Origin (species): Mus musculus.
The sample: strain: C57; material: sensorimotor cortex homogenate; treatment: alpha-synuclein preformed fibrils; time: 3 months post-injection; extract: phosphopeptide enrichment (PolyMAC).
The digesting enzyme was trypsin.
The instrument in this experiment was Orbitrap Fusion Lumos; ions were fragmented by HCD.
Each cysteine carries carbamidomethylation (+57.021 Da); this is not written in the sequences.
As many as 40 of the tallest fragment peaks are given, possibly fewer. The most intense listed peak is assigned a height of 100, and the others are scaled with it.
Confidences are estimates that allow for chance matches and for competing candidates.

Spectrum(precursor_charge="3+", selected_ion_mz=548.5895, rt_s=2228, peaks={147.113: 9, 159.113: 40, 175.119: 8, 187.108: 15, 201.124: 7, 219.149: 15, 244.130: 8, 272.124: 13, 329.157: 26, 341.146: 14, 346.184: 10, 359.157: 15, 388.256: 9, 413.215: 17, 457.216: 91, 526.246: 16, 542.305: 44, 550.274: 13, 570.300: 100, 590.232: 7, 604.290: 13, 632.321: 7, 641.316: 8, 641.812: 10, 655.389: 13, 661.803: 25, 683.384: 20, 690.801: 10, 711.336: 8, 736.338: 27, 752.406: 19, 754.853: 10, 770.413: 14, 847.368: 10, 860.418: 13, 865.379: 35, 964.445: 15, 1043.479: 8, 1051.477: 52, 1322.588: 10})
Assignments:
* 147.11 = y1
* 201.12 = y2-17
* 219.15 = a2
* 388.26 = y4
* 632.32 = y6
* 690.80 = y12-17^2
* 860.42 = y8
* 1043.48 = b9-98
Proposed sequence: VFQKNS(ph)PMEDLGAK (probable, 90%)
Formula: C68H111N18O25PS; Precursor mass error: +2.5 ppm; Explained intensity: 10%; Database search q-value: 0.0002; Order not fixed by the main ion series: V1-S6, P7-M8, E9-D10, L11-A13